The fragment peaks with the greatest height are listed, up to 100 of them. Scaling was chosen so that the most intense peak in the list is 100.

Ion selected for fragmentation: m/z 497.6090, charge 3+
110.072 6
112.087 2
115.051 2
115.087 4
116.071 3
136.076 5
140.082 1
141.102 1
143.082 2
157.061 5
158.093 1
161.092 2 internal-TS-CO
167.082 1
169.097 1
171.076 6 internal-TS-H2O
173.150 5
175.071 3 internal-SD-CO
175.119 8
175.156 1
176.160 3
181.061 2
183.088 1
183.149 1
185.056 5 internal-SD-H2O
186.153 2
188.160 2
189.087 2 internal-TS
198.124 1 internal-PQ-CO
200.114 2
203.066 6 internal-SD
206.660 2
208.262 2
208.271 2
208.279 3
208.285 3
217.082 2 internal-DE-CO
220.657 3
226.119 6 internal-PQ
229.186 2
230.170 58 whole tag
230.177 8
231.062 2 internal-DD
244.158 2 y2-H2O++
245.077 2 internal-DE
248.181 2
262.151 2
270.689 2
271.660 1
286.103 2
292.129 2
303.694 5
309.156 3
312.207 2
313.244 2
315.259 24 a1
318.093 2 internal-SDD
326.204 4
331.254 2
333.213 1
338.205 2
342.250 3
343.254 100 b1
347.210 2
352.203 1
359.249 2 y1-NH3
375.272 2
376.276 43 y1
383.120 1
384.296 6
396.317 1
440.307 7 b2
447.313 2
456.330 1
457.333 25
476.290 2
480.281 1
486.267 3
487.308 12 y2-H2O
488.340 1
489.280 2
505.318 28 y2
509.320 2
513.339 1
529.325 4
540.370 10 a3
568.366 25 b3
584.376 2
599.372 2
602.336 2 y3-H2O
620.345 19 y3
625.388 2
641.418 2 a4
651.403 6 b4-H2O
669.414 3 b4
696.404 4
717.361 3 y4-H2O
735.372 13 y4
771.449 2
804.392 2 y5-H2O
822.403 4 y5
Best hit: [TMT6plex]-LPQTSDDEK[TMT6plex]
Confidence: 99%
PTMs: a TMT 6/10/11-plex tag on the N-terminus and a TMT 6/10/11-plex tag on K9
Elemental formula: C58[13C]8H109N13[15N]2O23
Cleavages seen: 8 of 8
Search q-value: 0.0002
Protein: SRA stem-loop-interacting RNA-binding protein, mitochondrial (SLIRP, Q9GZT3)
Protein positions: 98-106
Residues whose order the peaks leave open: none

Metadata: The sample material stems from Homo sapiens. Recorded for this sample: run type: fraction series; material: cells; fraction: 2. The peptides come from proteins digested with trypsin. For these measurements the instrument was Q Exactive HF and fragmentation was done by HCD.